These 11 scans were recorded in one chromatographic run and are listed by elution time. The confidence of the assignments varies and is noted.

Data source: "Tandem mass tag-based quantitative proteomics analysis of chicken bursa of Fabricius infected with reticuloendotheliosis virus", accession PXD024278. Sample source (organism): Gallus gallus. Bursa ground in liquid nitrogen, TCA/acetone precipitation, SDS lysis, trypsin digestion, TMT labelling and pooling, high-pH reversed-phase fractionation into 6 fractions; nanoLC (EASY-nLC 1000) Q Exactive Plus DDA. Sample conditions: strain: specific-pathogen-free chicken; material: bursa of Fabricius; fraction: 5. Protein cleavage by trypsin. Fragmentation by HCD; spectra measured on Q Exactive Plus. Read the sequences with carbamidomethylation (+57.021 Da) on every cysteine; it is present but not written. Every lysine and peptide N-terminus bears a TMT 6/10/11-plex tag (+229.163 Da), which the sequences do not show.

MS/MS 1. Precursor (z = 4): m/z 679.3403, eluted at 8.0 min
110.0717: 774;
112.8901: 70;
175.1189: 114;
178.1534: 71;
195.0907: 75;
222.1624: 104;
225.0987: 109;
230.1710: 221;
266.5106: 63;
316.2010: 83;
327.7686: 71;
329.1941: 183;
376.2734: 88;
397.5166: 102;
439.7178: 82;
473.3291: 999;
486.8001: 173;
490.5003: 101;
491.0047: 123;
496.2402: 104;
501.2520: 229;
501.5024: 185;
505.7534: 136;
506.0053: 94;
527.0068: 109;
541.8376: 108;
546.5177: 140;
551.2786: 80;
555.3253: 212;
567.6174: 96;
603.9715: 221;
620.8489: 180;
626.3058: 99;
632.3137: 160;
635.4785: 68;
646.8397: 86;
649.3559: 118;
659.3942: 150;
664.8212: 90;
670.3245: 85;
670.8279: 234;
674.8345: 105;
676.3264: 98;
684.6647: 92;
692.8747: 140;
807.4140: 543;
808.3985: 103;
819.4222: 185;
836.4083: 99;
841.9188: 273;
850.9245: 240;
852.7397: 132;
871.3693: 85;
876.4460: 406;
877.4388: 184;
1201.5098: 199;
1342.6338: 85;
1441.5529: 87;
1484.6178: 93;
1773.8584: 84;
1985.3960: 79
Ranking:
  QKEQHMGSGGDSHGCGEPK as its M+1 isotope, probability 99%
Mods: only the fixed ones
Monoisotopic mass: 2712.3317 Da
Share of listed intensity explained: 52%
Protein: Mini-chromosome maintenance complex-binding protein (MCMBP, Q5ZJV4)
Protein positions: 180-198
Residues whose order the peaks leave open: Q1-Q4, G9-D11, G16-E17
Interpreted peaks: H immonium at 110.0717, int(SH) at 225.0987, cleaved tag at 230.1710, y1 at 376.2734, y2 at 473.3291, b4++ at 486.8001, b5++ at 555.3253, b12+++ at 567.6174, b6++ at 620.8489, b14+++ at 632.3137, b7++ at 649.3559, y4 at 659.3942, parent-NH3++++ at 674.8345, b8++ at 692.8747, b11++ at 807.4140, y5 at 819.4222, b12-H2O++ at 841.9188, b12++ at 850.9245, y6 at 876.4460

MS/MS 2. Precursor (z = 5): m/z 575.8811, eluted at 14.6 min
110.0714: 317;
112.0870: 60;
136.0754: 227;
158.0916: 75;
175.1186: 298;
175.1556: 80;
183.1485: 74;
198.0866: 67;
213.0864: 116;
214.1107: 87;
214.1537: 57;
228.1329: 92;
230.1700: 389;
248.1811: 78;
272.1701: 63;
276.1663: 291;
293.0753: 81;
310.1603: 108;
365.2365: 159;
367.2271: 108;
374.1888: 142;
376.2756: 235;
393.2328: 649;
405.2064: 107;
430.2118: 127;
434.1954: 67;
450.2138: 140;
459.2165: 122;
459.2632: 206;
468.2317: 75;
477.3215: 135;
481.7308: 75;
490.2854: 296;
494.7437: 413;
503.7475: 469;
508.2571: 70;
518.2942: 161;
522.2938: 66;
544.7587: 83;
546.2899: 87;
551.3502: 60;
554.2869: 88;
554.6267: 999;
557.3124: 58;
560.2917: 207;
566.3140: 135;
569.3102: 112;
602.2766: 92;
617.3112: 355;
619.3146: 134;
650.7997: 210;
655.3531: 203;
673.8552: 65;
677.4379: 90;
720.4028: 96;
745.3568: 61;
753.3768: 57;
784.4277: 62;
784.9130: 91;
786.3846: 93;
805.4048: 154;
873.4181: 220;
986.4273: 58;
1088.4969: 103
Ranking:
  HHN(deam)QSTAINLNNPDSQSMHLETR as its M+1 isotope, probability 90%
Mods: deamidation on N3
Monoisotopic mass: 2873.3678 Da
Share of listed intensity explained: 50%
Protein: Eukaryotic translation initiation factor 3 subunit A (EIF3A, A0A8V0XE72)
Protein positions: 211-233
Residues whose order the peaks leave open: H2-N3, S5-T6, S15-Q16
Interpreted peaks: H immonium at 110.0714, R-NH3 immonium at 112.0870, y1-NH3 at 158.0916, y1 at 175.1186, int(PD) at 213.0864, int(IN) at 228.1329, cleaved tag at 230.1700, y2 at 276.1663, b3++ at 310.1603, b1 at 367.2271, b4++ at 374.1888, y3 at 405.2064, y11+++ at 434.1954, b6-H2O++ at 459.2165, b6++ at 468.2317, b7-H2O++ at 494.7437, b7++ at 503.7475, y4 at 518.2942, y9++ at 544.7587, b8++ at 560.2917, y10++ at 602.2766, b9++ at 617.3112, b3 at 619.3146, y11++ at 650.7997, y5 at 655.3531, b10++ at 673.8552, y6 at 786.3846, y7 at 873.4181, y9 at 1088.4969

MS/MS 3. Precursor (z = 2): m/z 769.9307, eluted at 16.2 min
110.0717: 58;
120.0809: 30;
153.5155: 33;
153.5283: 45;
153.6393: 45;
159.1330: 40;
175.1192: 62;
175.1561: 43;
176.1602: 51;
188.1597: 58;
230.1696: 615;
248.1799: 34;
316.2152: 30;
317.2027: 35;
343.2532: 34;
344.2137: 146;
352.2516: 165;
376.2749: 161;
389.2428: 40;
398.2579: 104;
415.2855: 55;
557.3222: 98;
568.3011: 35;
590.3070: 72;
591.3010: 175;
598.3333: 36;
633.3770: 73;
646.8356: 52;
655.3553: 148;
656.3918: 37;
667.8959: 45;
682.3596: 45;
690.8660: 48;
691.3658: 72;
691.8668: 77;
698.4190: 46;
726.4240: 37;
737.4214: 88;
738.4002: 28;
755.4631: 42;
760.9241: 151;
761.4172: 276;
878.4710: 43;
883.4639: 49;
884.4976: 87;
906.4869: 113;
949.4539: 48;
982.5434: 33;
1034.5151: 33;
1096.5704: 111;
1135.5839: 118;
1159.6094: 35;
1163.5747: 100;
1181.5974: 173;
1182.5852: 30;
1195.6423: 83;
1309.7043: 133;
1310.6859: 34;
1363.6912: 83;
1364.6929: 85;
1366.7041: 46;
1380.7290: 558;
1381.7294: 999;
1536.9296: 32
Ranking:
  NVNVVEQEK, carrying a sodium ion in place of a proton (+21.982 Da) at an undetermined site, probability 90%
Interpreted peaks: cleaved tag at 230.1696, a1 at 316.2152, b1 at 344.2137, y1 at 376.2749, a2 at 415.2855, b3 at 557.3222, y8++ at 598.3333, y3 at 655.3553, b4 at 656.3918, b5 at 755.4631, parent-H2O++ at 760.9241, parent-NH3++ at 761.4172, y5 at 883.4639, b6 at 884.4976, y6 at 982.5434, y7 at 1096.5704, a8 at 1135.5839, b8 at 1163.5747, y8 at 1195.6423

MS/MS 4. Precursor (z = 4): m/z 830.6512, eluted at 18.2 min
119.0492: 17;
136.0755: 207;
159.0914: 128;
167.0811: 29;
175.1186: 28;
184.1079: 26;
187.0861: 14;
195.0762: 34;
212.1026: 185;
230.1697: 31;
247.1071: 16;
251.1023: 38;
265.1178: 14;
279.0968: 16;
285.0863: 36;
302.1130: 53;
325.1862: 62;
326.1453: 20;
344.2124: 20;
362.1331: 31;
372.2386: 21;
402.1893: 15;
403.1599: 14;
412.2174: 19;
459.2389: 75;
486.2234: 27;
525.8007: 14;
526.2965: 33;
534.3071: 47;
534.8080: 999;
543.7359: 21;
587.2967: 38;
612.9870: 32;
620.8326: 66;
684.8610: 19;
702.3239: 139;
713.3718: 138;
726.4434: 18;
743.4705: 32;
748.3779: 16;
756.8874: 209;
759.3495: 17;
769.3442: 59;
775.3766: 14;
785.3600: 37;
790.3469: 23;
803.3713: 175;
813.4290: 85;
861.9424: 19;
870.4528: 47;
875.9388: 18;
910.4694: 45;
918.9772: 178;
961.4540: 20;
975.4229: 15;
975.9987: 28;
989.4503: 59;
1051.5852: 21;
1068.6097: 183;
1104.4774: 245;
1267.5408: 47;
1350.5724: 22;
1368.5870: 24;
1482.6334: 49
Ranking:
  NDQDTWDYTNPNLSGQGDPGGNPNKR as its M+1 isotope, probability 99%
Mods: only the fixed ones
Monoisotopic mass: 3317.5703 Da
Share of listed intensity explained: 91%
Protein: Heterogeneous nuclear ribonucleoprotein L (LOC101749377, A0A8V0Y526)
Protein positions: 246-271
Residues whose order the peaks leave open: G17-D18, P19-N22, P23-K25
Interpreted peaks: Y immonium at 136.0755, W immonium at 159.0914, y1 at 175.1186, int(NP-CO) at 184.1079, int(NP) at 212.1026, cleaved tag at 230.1697, int(YT-H2O) at 247.1071, int(DY-CO) at 251.1023, int(YT) at 265.1178, int(DY) at 279.0968, int(WD) at 302.1130, int(PNL) at 325.1862, int(NPN) at 326.1453, b1 at 344.2124, y4++ at 372.2386, int(DTW) at 403.1599, int(PNLS) at 412.2174, b2 at 459.2389, y8-NH3++ at 526.2965, y8++ at 534.8080, b3 at 587.2967, y16+++ at 612.9870, y10++ at 620.8326, y11++ at 684.8610, b4 at 702.3239, y12++ at 713.3718, y4-NH3 at 726.4434, y4 at 743.4705, y13-NH3++ at 748.3779, y13++ at 756.8874, a5 at 775.3766, b5-H2O at 785.3600, b5 at 803.3713, y14++ at 813.4290, y15-NH3++ at 861.9424, y15++ at 870.4528, y16-NH3++ at 910.4694, y16++ at 918.9772, a6 at 961.4540, y17++ at 975.9987, b6 at 989.4503, y8-NH3 at 1051.5852, y8 at 1068.6097, b7 at 1104.4774, b8 at 1267.5408, b9-H2O at 1350.5724, b9 at 1368.5870, b10 at 1482.6334

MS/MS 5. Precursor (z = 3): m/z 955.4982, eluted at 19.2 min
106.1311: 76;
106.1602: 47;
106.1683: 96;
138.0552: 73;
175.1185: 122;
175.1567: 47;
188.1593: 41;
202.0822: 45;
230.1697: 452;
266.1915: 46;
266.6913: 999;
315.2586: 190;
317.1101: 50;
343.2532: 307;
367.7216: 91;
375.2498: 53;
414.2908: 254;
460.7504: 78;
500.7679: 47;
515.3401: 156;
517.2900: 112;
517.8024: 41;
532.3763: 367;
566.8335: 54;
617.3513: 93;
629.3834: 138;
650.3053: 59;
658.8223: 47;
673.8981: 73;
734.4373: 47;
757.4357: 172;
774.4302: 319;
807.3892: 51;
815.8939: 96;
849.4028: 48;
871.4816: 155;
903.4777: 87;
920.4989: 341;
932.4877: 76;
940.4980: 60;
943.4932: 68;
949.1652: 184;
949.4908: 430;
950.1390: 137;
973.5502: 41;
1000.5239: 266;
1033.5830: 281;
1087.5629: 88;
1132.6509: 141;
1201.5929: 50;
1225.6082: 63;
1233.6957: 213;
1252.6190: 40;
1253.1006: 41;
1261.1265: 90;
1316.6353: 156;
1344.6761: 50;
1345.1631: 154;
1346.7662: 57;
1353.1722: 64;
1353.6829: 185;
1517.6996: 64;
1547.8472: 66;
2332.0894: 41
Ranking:
  IATNQNESNDSNLTVIGESDKR as its M+1 isotope, probability 99%
Mods: only the fixed ones
Monoisotopic mass: 2862.4725 Da
Share of listed intensity explained: 83%
Protein: Poly [ADP-ribose] polymerase (PARP4, A0A8V0XGA9)
Protein positions: 119-140
Residues whose order the peaks leave open: S11-N12, G17-E18, S19-D20
Interpreted peaks: y1 at 175.1185, int(SN) at 202.0822, cleaved tag at 230.1697, y2++ at 266.6913, a1 at 315.2586, int(SND) at 317.1101, b1 at 343.2532, y4++ at 367.7216, b2 at 414.2908, y6++ at 460.7504, b3 at 515.3401, y7++ at 517.2900, y2 at 532.3763, y8++ at 566.8335, y9++ at 617.3513, b4 at 629.3834, y10++ at 673.8981, y4 at 734.4373, b5 at 757.4357, y12++ at 774.4302, b6 at 871.4816, y6-NH3 at 903.4777, y6 at 920.4989, y15++ at 932.4877, parent-H2O+++ at 949.1652, parent-NH3+++ at 949.4908, b7 at 1000.5239, y7 at 1033.5830, b8 at 1087.5629, y8 at 1132.6509, b9 at 1201.5929, y20++ at 1225.6082, y9 at 1233.6957, y21-NH3++ at 1252.6190, y21++ at 1261.1265, b10 at 1316.6353, b21++ at 1345.1631, y10 at 1346.7662, b12 at 1517.6996, y12 at 1547.8472, b20 at 2332.0894

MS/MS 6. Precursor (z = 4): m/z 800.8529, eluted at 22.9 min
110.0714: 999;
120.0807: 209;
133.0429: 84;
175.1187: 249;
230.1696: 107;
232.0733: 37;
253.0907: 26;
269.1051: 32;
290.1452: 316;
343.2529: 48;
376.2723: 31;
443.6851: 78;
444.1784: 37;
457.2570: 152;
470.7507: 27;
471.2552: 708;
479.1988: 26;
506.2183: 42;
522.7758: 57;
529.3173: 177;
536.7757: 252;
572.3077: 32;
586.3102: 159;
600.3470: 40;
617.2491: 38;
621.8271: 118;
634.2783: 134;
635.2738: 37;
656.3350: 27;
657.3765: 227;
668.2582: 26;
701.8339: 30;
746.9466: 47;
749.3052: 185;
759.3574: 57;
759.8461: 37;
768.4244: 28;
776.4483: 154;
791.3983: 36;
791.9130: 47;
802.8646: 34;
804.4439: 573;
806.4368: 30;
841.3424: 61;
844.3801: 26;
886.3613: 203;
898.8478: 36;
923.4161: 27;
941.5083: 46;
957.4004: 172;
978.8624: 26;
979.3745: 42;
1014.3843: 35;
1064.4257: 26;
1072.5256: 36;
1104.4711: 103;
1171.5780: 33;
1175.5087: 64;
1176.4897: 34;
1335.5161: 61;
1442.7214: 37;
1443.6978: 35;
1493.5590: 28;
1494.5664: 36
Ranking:
  LADAGFHMVACN(deam)STGTCAFAHDQTDDR as its M+2 isotope, probability 90%
Mods: deamidation on N12
Monoisotopic mass: 3197.3804 Da
Share of listed intensity explained: 85%
Protein: BTB domain-containing protein (KCTD12B, A0A1L1RYG0)
Protein positions: 255-281
Residues whose order the peaks leave open: A2-D3, T14-C17, T24-D25
Interpreted peaks: H immonium at 110.0714, F immonium at 120.0807, C(cam) immonium at 133.0429, y1 at 175.1187, cleaved tag at 230.1696, int(AC) at 232.0733, int(HD) at 253.0907, int(HM) at 269.1051, y2 at 290.1452, b1 at 343.2529, y7++ at 443.6851, b7++ at 471.2552, y8++ at 479.1988, y4 at 506.2183, b3 at 529.3173, b8++ at 536.7757, b9++ at 586.3102, b4 at 600.3470, y5-NH3 at 617.2491, b10++ at 621.8271, y5 at 634.2783, b5 at 657.3765, b11++ at 701.8339, y6 at 749.3052, b12++ at 759.3574, a6 at 776.4483, b13++ at 802.8646, b6 at 804.4439, y15++ at 841.3424, b14-H2O++ at 844.3801, y7 at 886.3613, y16++ at 898.8478, b16-H2O++ at 923.4161, b7 at 941.5083, y8 at 957.4004, y17++ at 978.8624, y18++ at 1014.3843, y9 at 1104.4711, y10 at 1175.5087

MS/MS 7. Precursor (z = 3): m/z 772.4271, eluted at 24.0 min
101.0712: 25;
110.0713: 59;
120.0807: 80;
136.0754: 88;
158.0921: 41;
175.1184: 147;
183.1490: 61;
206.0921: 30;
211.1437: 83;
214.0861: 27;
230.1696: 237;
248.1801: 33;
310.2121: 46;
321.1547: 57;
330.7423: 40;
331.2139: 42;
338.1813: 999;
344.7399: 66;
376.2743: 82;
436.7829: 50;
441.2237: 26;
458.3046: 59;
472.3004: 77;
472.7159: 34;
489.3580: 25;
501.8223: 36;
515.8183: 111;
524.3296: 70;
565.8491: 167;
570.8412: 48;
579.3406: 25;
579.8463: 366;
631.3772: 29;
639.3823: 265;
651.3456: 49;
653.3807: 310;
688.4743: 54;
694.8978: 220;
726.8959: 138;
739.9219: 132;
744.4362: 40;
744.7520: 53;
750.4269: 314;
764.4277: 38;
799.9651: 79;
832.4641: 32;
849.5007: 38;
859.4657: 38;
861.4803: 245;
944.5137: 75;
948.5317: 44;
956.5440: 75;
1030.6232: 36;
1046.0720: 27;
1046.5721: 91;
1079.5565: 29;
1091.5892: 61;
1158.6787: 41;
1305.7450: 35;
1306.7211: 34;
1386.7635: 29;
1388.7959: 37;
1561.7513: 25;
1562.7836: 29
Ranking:
  TKPSASQFM(ox)PLVVDYR as its M+2 isotope, probability 99%
Mods: oxidation on M9
Monoisotopic mass: 2312.2604 Da
Share of listed intensity explained: 67%
Protein: Polyribonucleotide nucleotidyltransferase 1, mitochondrial (PNPT1, A0A1D5NZ09)
Protein positions: 105-120
Residues whose order the peaks leave open: P3-S4, V12-D14
Interpreted peaks: Q immonium at 101.0712, F immonium at 120.0807, Y immonium at 136.0754, y1-NH3 at 158.0921, y1 at 175.1184, int(PL-CO) at 183.1490, int(PL) at 211.1437, cleaved tag at 230.1696, int(PLV) at 310.2121, y2-NH3 at 321.1547, b1 at 331.2139, y2 at 338.1813, b2++ at 344.7399, b4++ at 436.7829, b5++ at 472.3004, b6++ at 515.8183, b7-H2O++ at 570.8412, b7++ at 579.8463, y5 at 651.3456, b8++ at 653.3807, b2 at 688.4743, b9++ at 726.8959, parent-CH4SO+++ at 750.4269, y6 at 764.4277, y7 at 861.4803, y8-CH4SO at 944.5137, b6 at 1030.6232, y9-CH4SO at 1091.5892, b7 at 1158.6787, b8 at 1305.7450, b9-CH4SO at 1388.7959

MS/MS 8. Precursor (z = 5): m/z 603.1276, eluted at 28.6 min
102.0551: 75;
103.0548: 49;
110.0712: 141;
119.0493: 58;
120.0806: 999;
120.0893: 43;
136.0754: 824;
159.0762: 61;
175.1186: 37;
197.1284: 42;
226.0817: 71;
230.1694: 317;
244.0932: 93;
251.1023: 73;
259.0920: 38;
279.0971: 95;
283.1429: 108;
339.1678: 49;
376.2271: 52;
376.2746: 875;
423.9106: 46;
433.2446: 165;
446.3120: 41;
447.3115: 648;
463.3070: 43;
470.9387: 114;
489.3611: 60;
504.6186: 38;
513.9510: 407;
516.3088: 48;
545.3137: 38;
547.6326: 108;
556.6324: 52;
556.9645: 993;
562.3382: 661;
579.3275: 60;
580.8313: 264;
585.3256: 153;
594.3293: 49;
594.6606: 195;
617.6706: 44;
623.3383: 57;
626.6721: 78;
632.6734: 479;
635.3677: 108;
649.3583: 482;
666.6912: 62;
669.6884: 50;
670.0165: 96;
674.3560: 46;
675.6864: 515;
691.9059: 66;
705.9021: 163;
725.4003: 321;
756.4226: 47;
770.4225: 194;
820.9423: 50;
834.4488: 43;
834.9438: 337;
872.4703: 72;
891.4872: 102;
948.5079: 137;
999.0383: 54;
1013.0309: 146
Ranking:
  DSIEKEHIEEINELFYDAK as its M+2 isotope, probability 99%
Mods: only the fixed ones
Monoisotopic mass: 3008.5951 Da
Share of listed intensity explained: 84%
Residues whose order the peaks leave open: D1-I3
Interpreted peaks: E immonium at 102.0551, H immonium at 110.0712, F immonium at 120.0806, Y immonium at 136.0754, int(NE-H2O) at 226.0817, cleaved tag at 230.1694, int(NE) at 244.0932, int(YD-CO) at 251.1023, int(EE) at 259.0920, int(YD) at 279.0971, y1 at 376.2746, b7+++ at 433.2446, y2 at 447.3115, b8+++ at 470.9387, b9+++ at 513.9510, b5++ at 516.3088, b3 at 545.3137, b10+++ at 556.9645, y3 at 562.3382, b6++ at 580.8313, b11+++ at 594.6606, b12+++ at 632.6734, b7++ at 649.3583, b4 at 674.3560, b13+++ at 675.6864, b8++ at 705.9021, y4 at 725.4003, b9++ at 770.4225, b10++ at 834.9438, y5 at 872.4703, b11++ at 891.4872, b12++ at 948.5079, b13++ at 1013.0309

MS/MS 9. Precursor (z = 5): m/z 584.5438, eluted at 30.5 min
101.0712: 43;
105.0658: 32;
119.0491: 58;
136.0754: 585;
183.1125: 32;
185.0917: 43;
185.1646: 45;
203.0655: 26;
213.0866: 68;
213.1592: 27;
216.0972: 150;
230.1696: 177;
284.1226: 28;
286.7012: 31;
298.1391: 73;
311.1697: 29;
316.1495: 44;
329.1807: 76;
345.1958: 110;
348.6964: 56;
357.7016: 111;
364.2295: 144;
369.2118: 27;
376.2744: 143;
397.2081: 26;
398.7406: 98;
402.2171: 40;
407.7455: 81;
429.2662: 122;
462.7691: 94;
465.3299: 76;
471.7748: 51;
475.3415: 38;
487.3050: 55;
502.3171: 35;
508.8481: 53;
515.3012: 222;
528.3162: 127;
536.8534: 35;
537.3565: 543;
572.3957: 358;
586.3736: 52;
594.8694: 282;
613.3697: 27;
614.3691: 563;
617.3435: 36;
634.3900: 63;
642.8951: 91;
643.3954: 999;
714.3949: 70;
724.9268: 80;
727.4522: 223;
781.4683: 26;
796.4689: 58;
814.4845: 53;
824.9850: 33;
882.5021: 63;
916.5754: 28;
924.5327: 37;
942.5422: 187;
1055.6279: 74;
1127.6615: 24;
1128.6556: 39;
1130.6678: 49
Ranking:
  DGVILCELM(ox)NKLQPNSVRK as its M+1 isotope, probability 25%
  VDVAISTSSLARALQPSILMLM(ox)K, probability 10%
Interpreted peaks for the first candidate: Q immonium at 101.0712, cleaved tag at 230.1696, b1 at 345.1958, y1 at 376.2744, b2 at 402.2171, a4 at 586.3736, b4 at 614.3691, b5 at 727.4522

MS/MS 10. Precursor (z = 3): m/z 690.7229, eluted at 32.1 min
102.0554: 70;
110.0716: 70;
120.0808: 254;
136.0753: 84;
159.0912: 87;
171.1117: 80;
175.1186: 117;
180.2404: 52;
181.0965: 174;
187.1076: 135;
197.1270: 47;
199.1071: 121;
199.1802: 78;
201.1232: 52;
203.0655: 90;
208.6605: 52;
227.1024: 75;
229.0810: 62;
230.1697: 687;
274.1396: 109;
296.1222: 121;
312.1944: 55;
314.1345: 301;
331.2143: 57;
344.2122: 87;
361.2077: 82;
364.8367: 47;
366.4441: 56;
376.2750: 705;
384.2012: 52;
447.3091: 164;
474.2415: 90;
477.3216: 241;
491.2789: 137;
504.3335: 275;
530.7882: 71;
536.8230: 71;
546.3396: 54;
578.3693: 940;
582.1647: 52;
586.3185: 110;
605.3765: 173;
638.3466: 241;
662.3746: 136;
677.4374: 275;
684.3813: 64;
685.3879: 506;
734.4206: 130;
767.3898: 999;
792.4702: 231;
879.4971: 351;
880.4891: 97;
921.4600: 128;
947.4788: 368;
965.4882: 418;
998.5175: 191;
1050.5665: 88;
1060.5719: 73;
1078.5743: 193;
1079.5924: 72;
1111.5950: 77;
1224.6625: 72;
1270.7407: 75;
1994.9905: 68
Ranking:
  NFFEPTLLSN(deam)VTTK, probability 90%
Mods: deamidation on N10
Monoisotopic mass: 2069.1451 Da
Share of listed intensity explained: 61%
Protein: Succinate-semialdehyde dehydrogenase (ALDH5A1, A0A1D5PFY7)
Protein positions: 431-444
Residues whose order the peaks leave open: P5-T6
Interpreted peaks: E immonium at 102.0554, F immonium at 120.0808, int(PT-CO) at 171.1117, int(PT-H2O) at 181.0965, int(PT) at 199.1071, int(LS) at 201.1232, int(SN(deam)) at 203.0655, int(EP) at 227.1024, cleaved tag at 230.1697, b1 at 344.2122, y1 at 376.2750, y2 at 477.3216, b2 at 491.2789, y3 at 578.3693, b3 at 638.3466, y4 at 677.4374, b4 at 767.3898, y5 at 792.4702, y6 at 879.4971, b6-H2O at 947.4788, b6 at 965.4882, b7-H2O at 1060.5719, b7 at 1078.5743

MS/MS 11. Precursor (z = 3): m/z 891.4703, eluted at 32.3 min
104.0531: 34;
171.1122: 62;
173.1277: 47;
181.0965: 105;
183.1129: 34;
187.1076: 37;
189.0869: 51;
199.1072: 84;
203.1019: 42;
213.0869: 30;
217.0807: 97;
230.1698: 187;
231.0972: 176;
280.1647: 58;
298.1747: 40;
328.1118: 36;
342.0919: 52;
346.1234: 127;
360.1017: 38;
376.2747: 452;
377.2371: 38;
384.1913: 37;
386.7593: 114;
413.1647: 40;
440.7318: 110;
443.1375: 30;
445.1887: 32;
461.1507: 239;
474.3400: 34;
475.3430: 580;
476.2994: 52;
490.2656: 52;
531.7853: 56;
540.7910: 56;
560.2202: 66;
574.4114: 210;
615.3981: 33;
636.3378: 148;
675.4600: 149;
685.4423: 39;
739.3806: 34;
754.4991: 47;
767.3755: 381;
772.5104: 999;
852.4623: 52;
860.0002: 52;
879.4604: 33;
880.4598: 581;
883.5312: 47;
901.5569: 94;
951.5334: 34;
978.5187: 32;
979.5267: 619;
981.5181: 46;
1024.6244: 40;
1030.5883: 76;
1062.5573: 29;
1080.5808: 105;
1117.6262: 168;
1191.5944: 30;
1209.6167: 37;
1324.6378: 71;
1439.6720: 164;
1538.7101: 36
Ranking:
  FVCMLVTEDDVSEEP(ox)TVVK as its M+1 isotope, probability 90%
Mods: oxidation on P15
Monoisotopic mass: 2670.3538 Da
Share of listed intensity explained: 63%
Protein: CD166 antigen (ALCAM, P42292)
Protein positions: 117-135
Residues whose order the peaks leave open: V2-C3, V11-P15
Interpreted peaks: M immonium at 104.0531, int(VS) at 187.1076, int(SE-CO) at 189.0869, int(TE-CO) at 203.1019, int(TE-H2O) at 213.0869, int(SE) at 217.0807, cleaved tag at 230.1698, int(TE) at 231.0972, int(TED-H2O) at 328.1118, int(EDD-H2O) at 342.0919, int(TED) at 346.1234, int(EDD) at 360.1017, y1 at 376.2747, b1 at 377.2371, int(VTED) at 445.1887, int(TEDD) at 461.1507, y2 at 475.3430, y3 at 574.4114, b3 at 636.3378, y4 at 675.4600, a4 at 739.3806, b4 at 767.3755, a5 at 852.4623, b5 at 880.4598, a6 at 951.5334, b6 at 979.5267, b7-H2O at 1062.5573, b7 at 1080.5808, b8 at 1209.6167, b9 at 1324.6378, b10 at 1439.6720